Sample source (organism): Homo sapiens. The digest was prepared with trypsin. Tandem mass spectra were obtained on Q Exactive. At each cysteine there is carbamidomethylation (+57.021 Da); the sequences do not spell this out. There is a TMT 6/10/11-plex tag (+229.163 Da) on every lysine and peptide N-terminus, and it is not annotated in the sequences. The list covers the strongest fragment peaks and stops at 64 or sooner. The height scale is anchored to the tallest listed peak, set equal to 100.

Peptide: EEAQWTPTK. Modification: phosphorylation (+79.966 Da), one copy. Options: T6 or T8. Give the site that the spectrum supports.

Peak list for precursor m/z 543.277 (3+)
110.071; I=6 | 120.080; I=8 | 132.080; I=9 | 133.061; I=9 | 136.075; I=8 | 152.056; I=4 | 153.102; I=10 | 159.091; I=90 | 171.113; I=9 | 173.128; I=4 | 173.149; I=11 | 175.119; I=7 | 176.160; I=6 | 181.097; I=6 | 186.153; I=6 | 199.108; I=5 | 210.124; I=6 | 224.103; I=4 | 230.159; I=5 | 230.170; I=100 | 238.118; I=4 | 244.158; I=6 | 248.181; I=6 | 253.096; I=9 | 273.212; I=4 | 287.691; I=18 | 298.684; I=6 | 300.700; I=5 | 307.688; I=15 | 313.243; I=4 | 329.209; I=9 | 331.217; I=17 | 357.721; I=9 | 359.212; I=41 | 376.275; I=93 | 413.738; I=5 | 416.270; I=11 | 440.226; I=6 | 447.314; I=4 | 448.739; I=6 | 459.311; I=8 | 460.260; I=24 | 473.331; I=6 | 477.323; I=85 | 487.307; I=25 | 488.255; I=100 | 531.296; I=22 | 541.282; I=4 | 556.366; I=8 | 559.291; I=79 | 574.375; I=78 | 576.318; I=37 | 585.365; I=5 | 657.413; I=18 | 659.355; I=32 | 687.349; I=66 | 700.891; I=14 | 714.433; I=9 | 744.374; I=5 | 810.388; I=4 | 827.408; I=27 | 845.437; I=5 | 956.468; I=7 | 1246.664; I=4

The modification lies on T6, hence EEAQWT[Phospho]PTK. Placement on T6 fits y3++ at 287.691, y2 at 477.323 and y3 at 574.375; placement on T8 does not.

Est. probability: 99%
Peaks accounted for: 159.091 -> immonium W, 171.113 -> internal-PT-CO, 181.097 -> internal-PT-H2O, 199.108 -> internal-PT, 230.159 -> y2-H2O++, 230.170 -> cleaved tag, 287.691 -> y3++, 329.209 -> y4-H3PO4++, 331.217 -> a1, 359.212 -> b1, 376.275 -> y1, 459.311 -> y2-H2O, 460.260 -> a2, 477.323 -> y2, 488.255 -> b2, 531.296 -> a3, 541.282 -> b3-H2O, 556.366 -> y3-H2O, 559.291 -> b3, 574.375 -> y3, 657.413 -> y4-H3PO4, 659.355 -> a4, 687.349 -> b4, 956.468 -> b6-H3PO4